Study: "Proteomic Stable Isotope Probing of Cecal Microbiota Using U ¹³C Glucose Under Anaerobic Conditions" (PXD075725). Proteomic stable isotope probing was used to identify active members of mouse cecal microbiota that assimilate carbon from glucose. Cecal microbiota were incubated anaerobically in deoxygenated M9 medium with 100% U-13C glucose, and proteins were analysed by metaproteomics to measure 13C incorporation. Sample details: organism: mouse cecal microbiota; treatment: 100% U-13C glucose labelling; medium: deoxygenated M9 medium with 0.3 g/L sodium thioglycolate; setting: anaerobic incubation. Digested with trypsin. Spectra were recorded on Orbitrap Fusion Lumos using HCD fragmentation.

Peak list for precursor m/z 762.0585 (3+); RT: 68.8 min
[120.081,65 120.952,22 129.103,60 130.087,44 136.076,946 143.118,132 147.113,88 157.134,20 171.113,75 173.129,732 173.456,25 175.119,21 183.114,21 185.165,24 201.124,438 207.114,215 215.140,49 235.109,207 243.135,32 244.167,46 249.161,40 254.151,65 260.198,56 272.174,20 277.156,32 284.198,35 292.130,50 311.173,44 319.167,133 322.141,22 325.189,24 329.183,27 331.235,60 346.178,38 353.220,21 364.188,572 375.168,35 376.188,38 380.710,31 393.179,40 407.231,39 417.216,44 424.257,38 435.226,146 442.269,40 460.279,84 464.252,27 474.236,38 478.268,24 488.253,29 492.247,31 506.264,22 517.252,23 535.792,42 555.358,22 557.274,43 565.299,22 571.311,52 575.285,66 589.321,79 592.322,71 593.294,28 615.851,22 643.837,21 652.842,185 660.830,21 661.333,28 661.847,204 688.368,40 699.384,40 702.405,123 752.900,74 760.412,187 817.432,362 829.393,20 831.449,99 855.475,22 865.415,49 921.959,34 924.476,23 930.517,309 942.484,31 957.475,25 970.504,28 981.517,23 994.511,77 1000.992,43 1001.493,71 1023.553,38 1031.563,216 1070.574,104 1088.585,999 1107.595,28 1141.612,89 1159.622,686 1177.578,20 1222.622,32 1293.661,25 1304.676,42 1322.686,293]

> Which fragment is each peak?
120.081 = Imm-F; 129.103 = y1-H2O+; 130.087 = y1-NH3+; 136.076 = Imm-Y; 143.118 = a2+; 147.113 = y1+; 171.113 = b2+; 244.167 = y2+; 284.198 = b3+; 353.220 = b4-H2O+; 380.710 = y7++; 424.257 = b5-H2O+; 442.269 = b5+; 517.252 = internal PAPHN; 555.358 = b6+; 592.322 = y5+; 760.412 = y7+; 831.449 = y8+; 865.415 = y16++; 921.959 = y17++; 957.475 = y18++; 994.511 = y9+; 1000.992 = y19++; 1001.493 = y19++ M+1; 1107.595 = y10+; 1177.578 = b12+; 1222.622 = y11+; 1293.661 = y12+

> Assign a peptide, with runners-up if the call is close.
AVISALSDSFADLYAPAPHNPK
Conf.: 99%
Not ruled out: none found
Probably mixed in: SLYAGTLDLEEALK, 2+, precursor 761.90. Ions: 201.124 = b2+; 260.198 = y2+; 331.235 = y3+; 364.188 = b3+; 435.226 = b4+; 460.279 = y4+; 492.247 = b5+; 589.321 = y5+; 593.294 = b6+; 702.405 = y6+; 817.432 = y7+; 930.517 = y8+; 1031.563 = y9+; 1088.585 = y10+; 1159.622 = y11+; 1322.686 = y12+